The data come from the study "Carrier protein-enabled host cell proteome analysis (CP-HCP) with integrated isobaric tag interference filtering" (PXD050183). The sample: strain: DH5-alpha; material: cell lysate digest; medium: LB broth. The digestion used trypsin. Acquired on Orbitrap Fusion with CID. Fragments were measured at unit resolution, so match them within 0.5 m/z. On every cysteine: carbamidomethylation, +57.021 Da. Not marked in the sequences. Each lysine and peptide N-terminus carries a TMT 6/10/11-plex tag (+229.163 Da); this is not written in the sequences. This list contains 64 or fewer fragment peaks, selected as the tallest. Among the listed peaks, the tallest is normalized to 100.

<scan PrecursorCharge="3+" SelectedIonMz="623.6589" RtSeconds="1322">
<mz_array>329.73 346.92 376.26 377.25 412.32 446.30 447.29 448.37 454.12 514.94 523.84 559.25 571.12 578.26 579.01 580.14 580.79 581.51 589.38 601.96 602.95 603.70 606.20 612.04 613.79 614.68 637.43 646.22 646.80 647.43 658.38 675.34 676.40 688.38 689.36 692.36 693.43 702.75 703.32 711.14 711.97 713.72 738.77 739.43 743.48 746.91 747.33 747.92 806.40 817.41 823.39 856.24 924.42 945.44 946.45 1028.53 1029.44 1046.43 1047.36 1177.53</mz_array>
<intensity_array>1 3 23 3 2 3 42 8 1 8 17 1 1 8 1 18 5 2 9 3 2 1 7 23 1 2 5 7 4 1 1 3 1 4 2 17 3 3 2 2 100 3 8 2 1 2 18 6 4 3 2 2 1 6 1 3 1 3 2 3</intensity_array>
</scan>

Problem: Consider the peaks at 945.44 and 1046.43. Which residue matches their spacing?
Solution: They sit 100.99 apart, and that matches threonine (T) (residue mass 101.05).

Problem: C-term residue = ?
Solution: The residue is lysine (K).

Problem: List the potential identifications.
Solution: ESLEEQTMNMAK 99%

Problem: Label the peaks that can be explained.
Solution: 376.26 -> y1, 377.25 -> y1 iso1, 446.30 -> b2, 447.29 -> y2, 448.37 -> y2 iso1, 523.84 -> b7++, 578.26 -> y3, 580.14 -> b8-H2O++, 589.38 -> b8++, 637.43 -> b9-H2O++, 675.34 -> y4-NH3, 676.40 -> y4-NH3 iso1, 688.38 -> b4, 689.36 -> b4 iso1, 692.36 -> y4, 693.43 -> y4 iso1, 702.75 -> b10-H2O++, 711.97 -> b10++, 806.40 -> y5-NH3, 817.41 -> b5, 924.42 -> y6, 945.44 -> b6, 946.45 -> b6 iso1, 1028.53 -> b7-H2O, 1046.43 -> b7, 1047.36 -> b7 iso1, 1177.53 -> b8

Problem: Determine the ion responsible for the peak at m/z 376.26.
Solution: Peak m/z 376.26 -> y1: the last residue (K), charge 1+.

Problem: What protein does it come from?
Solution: L-fucose isomerase (fucI, Q8X6R5), residues 24 to 35.